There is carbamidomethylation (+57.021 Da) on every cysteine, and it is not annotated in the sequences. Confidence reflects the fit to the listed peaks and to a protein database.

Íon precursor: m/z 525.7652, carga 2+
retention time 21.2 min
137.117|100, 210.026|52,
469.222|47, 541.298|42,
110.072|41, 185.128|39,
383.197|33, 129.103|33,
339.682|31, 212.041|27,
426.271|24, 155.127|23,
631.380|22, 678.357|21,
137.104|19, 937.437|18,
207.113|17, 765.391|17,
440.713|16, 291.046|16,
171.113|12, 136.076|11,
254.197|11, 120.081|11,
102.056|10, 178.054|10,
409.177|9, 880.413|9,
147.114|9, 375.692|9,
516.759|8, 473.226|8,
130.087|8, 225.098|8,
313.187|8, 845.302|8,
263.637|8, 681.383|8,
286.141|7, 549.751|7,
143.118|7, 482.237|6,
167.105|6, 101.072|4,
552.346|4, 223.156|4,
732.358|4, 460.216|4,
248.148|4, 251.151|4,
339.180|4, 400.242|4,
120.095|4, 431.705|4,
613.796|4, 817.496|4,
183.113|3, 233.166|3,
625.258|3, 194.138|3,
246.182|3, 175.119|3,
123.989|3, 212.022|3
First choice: LGDSHDLQR[+10.0083]
Confidence: 0.99
Runners-up: -
Modified residues: a heavy SILAC label on R9
Molecular formula: C36[13C]6H69N11[15N]4O16
Precursor error: +2.8 ppm
Explained intensity: 44%
Bonds covered: 8 of 8
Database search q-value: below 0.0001
Protein match: Spectrin alpha chain, non-erythrocytic 1 (SPTAN1, Q13813)
Position in protein: 1335-1343
Measured neutral mass: 1049.516 Da
Peak assignments:
137.117|100 [?], 210.026|52 [?],
469.222|47 [y8²⁺], 541.298|42 [y4],
110.072|41 [imm H], 185.128|39 [y1],
383.197|33 [y6²⁺], 129.103|33 [?],
339.682|31 [y5²⁺], 212.041|27 [?],
426.271|24 [y3], 155.127|23 [?],
631.380|22 [?], 678.357|21 [y5],
137.104|19 [?], 937.437|18 [y8],
207.113|17 [?], 765.391|17 [y6],
440.713|16 [y7²⁺], 291.046|16 [?],
171.113|12 [b2], 136.076|11 [?],
254.197|11 [?], 120.081|11 [?],
102.056|10 [?], 178.054|10 [?],
409.177|9 [?], 880.413|9 [y7],
147.114|9 [?], 375.692|9 [?],
516.759|8 [precursor-H2O²⁺], 473.226|8 [?],
130.087|8 [?], 225.098|8 [SH internal],
313.187|8 [y2], 845.302|8 [?],
263.637|8 [?], 681.383|8 [?],
286.141|7 [b3], 549.751|7 [?],
143.118|7 [a2], 482.237|6 [?],
167.105|6 [?], 101.072|4 [imm Q],
552.346|4 [?], 223.156|4 [?],
732.358|4 [?], 460.216|4 [y8-H2O²⁺],
248.148|4 [?], 251.151|4 [?],
339.180|4 [?], 400.242|4 [?],
120.095|4 [?], 431.705|4 [y7-H2O²⁺],
613.796|4 [?], 817.496|4 [?],
183.113|3 [?], 233.166|3 [?],
625.258|3 [b6], 194.138|3 [?],
246.182|3 [?], 175.119|3 [?],
123.989|3 [?], 212.022|3 [?]

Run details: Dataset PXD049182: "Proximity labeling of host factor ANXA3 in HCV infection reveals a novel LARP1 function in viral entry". The study looks for host proteins near annexin A3 (ANXA3) in hepatitis C virus-infected hepatoma cells, using BioID2 proximity labeling with SILAC quantification. ANXA3-BioID2 or BioID2-only cells, HCV-infected or uninfected, were biotin-labeled. Digest: trypsin. Fragmentation was carried out by HCD, with Q Exactive as the instrument.